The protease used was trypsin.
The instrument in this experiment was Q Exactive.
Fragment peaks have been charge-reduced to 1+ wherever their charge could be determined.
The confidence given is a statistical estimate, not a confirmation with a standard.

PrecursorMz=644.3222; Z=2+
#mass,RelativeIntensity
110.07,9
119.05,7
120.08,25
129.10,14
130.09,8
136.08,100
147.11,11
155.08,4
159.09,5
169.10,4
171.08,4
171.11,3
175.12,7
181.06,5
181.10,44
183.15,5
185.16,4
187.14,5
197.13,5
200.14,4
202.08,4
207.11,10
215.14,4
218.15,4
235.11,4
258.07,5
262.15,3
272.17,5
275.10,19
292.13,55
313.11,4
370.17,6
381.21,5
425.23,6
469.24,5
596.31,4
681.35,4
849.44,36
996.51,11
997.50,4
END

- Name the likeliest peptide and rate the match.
  YQFPASNVYAK
How sure: 99%

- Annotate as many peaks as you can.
  Y immonium 136.08, b2 292.13, y8 849.44, F immonium 120.08, b2-NH3 275.10, y1-H2O 129.10, y9 996.51, y1 147.11, int YA-CO 207.11, y1-NH3 130.09, y8++ 425.23, int PASN 370.17, int PASNV 469.24, y3 381.21, int YA 235.11, y6 681.35, y2-H2O 200.14, int PA 169.10, y2 218.15, int SN 202.08

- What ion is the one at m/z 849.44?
  That's y8 at m/z 849.44, in other words the last 8 residues (PASNVYAK), charge 1+.

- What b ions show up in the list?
  b2.